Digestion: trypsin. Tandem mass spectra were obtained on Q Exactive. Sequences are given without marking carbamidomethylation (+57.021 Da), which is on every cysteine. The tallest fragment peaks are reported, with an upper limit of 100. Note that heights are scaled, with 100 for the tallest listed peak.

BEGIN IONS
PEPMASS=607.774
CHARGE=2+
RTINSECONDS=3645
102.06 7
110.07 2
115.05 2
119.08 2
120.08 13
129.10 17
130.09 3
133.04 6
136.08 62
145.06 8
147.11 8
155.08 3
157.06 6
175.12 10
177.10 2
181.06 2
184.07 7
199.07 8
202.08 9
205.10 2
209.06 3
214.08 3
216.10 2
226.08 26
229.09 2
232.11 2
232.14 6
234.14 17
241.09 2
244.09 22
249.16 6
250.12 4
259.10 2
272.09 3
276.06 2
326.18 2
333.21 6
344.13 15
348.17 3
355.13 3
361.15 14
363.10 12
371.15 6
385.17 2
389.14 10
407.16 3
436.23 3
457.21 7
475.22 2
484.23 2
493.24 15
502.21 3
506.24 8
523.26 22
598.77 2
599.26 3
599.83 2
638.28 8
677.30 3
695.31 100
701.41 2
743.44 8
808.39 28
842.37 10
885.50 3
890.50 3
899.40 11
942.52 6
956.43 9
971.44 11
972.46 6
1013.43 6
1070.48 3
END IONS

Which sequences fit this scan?
* ENYLSDCVSK | 0.99

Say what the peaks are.
* 147.11 = y1
* 234.14 = y2
* 333.21 = y3
* 493.24 = y4
* 695.31 = y6
* 808.39 = y7
* 971.44 = y8
* 244.09 = b2
* 407.16 = b3
* 129.10 = y1-H2O
* 130.09 = y1-NH3
* 677.30 = y6-H2O
* 226.08 = b2-H2O
* 389.14 = b3-H2O
* 102.06 = a1
* 216.10 = a2
* 598.77 = p-H2O++
* 599.26 = p-NH3++
* 276.06 = internal-DC
* 363.10 = internal-SDC
* 133.04 = imm(C(cam))
* 136.08 = imm(Y)

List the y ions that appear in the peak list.
y1, y2, y3, y4, y6, y7 and y8.

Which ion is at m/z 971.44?
m/z 971.44 corresponds to y8, i.e. the last 8 residues (YLSDCVSK), charge 1+.

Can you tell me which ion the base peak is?
m/z 695.31 is assigned as y6, that is, the last 6 residues (SDCVSK), charge 1+.